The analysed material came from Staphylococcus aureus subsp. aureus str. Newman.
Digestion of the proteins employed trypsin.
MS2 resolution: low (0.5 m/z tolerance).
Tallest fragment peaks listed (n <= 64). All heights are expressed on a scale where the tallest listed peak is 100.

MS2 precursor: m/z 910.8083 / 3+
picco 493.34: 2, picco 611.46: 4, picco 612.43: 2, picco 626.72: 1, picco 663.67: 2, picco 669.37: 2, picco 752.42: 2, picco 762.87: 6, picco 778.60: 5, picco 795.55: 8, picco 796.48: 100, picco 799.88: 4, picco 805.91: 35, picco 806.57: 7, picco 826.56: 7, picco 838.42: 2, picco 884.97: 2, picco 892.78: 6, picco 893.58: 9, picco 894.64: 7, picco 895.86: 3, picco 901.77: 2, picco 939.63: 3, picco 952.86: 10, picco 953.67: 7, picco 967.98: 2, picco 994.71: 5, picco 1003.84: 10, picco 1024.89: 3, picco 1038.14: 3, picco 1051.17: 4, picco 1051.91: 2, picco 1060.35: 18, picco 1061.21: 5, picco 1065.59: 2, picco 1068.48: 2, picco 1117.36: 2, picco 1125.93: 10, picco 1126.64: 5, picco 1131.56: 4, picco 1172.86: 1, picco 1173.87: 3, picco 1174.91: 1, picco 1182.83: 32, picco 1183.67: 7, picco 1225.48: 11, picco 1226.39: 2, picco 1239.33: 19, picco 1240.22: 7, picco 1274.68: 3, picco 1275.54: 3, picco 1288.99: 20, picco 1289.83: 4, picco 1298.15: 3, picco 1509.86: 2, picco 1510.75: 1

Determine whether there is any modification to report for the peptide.
Yes, report a heavy SILAC label on R5, a heavy SILAC label on R15 and a heavy SILAC label on K24.

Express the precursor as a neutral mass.
Using (m/z − 1.00728) × 3, the mass is 2729.403 Da.

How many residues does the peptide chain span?
It has 24 residues.

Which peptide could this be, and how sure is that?
ISDER[Label:13C(6)15N(4)]IEVIQGGSDR[Label:13C(6)15N(4)]NDTIMNIVK[Label:13C(6)15N(2)], probability 99%

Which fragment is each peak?
805.91: y21^3, 826.56: y7, 939.63: y17^2, 952.86: b17^2, 1003.84: b18^2 or y18^2, 1060.35: b19^2 or y19^2, 1065.59: b9, 1125.93: b20^2, 1182.83: b21^2, 1239.33: b22^2, 1288.99: b23^2, 1509.86: b14, 1510.75: b14 13C

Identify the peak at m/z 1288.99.
Peak at m/z 1288.99, assigned b23^2: the first 23 residues (ISDERIEVIQGGSDRNDTIMNIV), charge 2+.

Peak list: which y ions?
y7, y17 and y21.

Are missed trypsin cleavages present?
None.

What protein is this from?
Ribitol-5-phosphate cytidylyltransferase 1 (tarI1, Q99WW8), residues 70 to 93.